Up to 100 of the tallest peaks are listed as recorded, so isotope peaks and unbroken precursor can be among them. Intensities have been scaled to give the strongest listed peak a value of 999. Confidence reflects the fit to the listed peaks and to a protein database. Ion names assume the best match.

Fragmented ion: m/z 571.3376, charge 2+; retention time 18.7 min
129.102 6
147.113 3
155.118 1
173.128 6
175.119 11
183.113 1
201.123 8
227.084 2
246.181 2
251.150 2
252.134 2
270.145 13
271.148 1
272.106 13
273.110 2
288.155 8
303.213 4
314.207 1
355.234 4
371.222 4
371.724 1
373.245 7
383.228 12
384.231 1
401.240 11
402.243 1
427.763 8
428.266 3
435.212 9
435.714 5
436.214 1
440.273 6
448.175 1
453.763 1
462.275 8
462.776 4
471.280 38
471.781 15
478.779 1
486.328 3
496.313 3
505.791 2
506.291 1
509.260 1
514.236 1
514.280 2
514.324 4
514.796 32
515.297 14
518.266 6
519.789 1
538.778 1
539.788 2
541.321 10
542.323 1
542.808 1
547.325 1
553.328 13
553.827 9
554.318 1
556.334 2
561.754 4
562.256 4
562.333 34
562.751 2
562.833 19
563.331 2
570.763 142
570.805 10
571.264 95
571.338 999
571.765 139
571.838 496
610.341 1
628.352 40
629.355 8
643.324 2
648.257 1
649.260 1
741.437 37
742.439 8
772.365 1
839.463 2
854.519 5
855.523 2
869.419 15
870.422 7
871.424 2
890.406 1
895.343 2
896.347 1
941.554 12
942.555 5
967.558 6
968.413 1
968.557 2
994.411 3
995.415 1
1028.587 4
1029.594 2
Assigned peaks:
175.119  y1
303.213  y2
440.273  y3
541.321  y4
628.352  y5
741.437  y6
371.222  y6++
854.519  y7
427.763  y7++
941.554  y8
471.280  y8++
1028.587  y9
514.796  y9++
201.123  b2
288.155  b3
401.240  b4
514.324  b5
839.463  b8
967.558  b9
610.341  y5-H2O
462.275  y8-H2O++
505.791  y9-H2O++
183.113  b2-H2O
270.145  b3-H2O
383.228  b4-H2O
496.313  b5-H2O
173.128  a2
373.245  a4
486.328  a5
562.333  precursor-H2O++
571.338  precursor++
314.207  SIL internal
271.148  b3-H2O M+1
371.724  y6++ M+1
384.231  b4-H2O M+1
402.243  b4 M+1
428.266  y7++ M+1
462.776  y8-H2O++ M+1
471.781  y8++ M+1
506.291  y9-H2O++ M+1
515.297  y9++ M+1
542.323  y4 M+1
562.833  precursor-H2O++ M+1
563.331  precursor-H2O++ M+2
571.838  precursor++ M+1
629.355  y5 M+1
742.439  y6 M+1
855.523  y7 M+1
942.555  y8 M+1
968.557  b9 M+1
1029.594  y9 M+1
Candidate: LSSILSTHKR - confident
Modified residues: none | Chemical formula: C49H88N16O15 | Backbone bonds with an ion: 9 of 9 | Residues whose order the peaks leave open: none

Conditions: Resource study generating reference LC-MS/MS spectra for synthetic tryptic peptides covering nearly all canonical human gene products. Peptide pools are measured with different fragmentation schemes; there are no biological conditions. Sample details: run type: standard. How were the ions fragmented? By HCD. Origin: chemical peptide synthesis.